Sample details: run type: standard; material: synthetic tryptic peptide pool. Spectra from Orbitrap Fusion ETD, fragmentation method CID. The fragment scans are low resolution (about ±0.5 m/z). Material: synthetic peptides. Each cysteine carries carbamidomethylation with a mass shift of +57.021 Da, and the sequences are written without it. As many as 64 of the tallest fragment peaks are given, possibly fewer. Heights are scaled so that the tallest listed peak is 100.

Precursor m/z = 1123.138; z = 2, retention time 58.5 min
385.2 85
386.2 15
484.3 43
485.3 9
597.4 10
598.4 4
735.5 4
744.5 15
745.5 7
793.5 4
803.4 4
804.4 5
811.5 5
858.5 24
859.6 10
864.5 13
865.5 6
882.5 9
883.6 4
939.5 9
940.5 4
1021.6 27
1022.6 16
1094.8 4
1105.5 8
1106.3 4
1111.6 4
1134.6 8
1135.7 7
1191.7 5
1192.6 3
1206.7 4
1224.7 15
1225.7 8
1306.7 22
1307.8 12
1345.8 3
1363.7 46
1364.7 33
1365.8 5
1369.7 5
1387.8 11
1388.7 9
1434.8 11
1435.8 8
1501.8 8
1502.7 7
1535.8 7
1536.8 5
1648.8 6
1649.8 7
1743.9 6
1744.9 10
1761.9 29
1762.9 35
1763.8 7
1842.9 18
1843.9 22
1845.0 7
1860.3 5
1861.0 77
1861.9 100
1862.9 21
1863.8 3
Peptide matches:
1) LIIVAAETAGN[+0.9840]GLYNFIVPLR	probable, 95%
Modifications: deamidation on N11
Chemical formula: C105H169N25O29
Share of listed intensity explained: 93%
Measured neutral mass: 2244.261 Da
Order taken from the database: L1-E7, P19-R21
Marked peaks: b18+ isotope at 1861.9; y3+ at 385.2; b18+ at 1861.0; y12+ at 1363.7; y4+ at 484.3; b17+ isotope at 1762.9; y12+ isotope at 1364.7; b17+ at 1761.9; y8+ at 1021.6; y7+ at 858.5; y11+ at 1306.7; b18-NH3+ at 1843.9; b18-H2O+ at 1842.9; y8+ isotope at 1022.6; b13+ at 1224.7; y3+ isotope at 386.2; y6+ at 744.5; b9-H2O+ at 864.5; y11+ isotope at 1307.8; b14+ at 1387.8; y13+ at 1434.8; y5+ at 597.4; y7+ isotope at 859.6; b17-NH3+ at 1744.9; b10+ at 939.5; b9+ at 882.5; y4+ isotope at 485.3; b14+ isotope at 1388.7; b13+ isotope at 1225.7; y13+ isotope at 1435.8; y9+ at 1134.6; b15+ at 1501.8; b18-NH3+ isotope at 1845.0; y9+ isotope at 1135.7; b15+ isotope at 1502.7; b16+ isotope at 1649.8; y6+ isotope at 745.5; y14+ at 1535.8; b17-H2O+ at 1743.9; b16+ at 1648.8; b9-H2O+ isotope at 865.5; y10+ at 1191.7; b14-H2O+ at 1369.7; b8+ at 811.5; y14+ isotope at 1536.8; b13-H2O+ at 1206.7; b12+ at 1111.6; b10+ isotope at 940.5; b9+ isotope at 883.6; b8-H2O+ at 793.5; y5+ isotope at 598.4; y10+ isotope at 1192.6; y12-H2O+ at 1345.8